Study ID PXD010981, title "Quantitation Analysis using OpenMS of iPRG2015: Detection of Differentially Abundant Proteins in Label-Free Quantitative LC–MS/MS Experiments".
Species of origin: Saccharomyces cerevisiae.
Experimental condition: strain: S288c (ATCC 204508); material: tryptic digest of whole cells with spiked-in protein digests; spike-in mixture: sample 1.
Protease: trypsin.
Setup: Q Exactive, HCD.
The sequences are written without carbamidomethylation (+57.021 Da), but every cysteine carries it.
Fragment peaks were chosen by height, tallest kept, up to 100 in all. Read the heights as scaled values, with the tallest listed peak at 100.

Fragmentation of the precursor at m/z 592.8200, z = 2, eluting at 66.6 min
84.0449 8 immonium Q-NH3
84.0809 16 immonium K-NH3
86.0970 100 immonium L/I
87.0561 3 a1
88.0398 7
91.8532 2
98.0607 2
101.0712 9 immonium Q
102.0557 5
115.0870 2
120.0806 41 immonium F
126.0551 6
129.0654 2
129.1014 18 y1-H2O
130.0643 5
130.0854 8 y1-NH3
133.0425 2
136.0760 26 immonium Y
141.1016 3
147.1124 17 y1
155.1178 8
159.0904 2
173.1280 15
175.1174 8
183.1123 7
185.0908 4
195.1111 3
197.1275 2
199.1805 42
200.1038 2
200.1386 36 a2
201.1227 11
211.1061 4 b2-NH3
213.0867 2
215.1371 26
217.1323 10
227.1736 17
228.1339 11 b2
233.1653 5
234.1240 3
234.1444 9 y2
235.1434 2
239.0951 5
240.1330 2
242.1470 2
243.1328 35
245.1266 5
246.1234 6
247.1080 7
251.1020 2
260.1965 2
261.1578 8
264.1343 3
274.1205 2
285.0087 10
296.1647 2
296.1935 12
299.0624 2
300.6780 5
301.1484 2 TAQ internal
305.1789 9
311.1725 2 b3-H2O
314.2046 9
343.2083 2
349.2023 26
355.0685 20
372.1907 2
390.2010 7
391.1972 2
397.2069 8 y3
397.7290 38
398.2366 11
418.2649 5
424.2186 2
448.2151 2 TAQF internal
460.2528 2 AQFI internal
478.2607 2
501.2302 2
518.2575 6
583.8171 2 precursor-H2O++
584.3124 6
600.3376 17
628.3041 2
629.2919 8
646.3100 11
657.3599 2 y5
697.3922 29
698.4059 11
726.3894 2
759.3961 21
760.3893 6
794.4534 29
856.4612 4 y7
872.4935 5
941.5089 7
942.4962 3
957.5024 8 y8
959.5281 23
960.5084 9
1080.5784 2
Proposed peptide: NLTAQFIYSK
Confidence: 95%
Mass error: +1.5 ppm; Explained intensity: 34%; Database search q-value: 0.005; Protein's organism: Saccharomyces cerevisiae; Stretches of unproven order: N1-L2, A4-Q5, F6-I7